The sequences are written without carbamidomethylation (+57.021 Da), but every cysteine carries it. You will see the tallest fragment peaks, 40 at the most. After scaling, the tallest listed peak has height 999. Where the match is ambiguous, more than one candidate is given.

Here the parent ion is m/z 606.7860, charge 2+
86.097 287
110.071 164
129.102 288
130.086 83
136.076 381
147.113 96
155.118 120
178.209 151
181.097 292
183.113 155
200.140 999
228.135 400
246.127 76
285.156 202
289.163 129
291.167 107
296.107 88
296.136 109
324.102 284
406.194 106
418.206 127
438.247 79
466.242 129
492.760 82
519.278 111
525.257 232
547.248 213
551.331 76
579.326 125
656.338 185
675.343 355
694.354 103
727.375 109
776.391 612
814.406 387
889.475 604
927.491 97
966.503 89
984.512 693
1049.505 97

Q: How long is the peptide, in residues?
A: The peptide is 10 residues long.

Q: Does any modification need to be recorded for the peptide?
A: No reportable modification.

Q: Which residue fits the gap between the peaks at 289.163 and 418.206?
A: Observed 129.043, residue mass 129.043, matched to glutamate (E).

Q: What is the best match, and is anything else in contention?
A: YCLTKEEGGR (99%)

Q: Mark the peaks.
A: y3 289.163, y4 418.206, y5 547.248, y6 675.343, y7 776.391, y8 889.475, y9 1049.505, y9^2 525.257, b2 324.102, a2 296.107, Imm-L/I 86.097, Imm-Y 136.076

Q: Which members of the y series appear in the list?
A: y3, y4, y5, y6, y7, y8 and y9.

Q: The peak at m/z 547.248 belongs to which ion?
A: m/z 547.248 is labelled y5, which refers to the last 5 residues (EEGGR), charge 1+.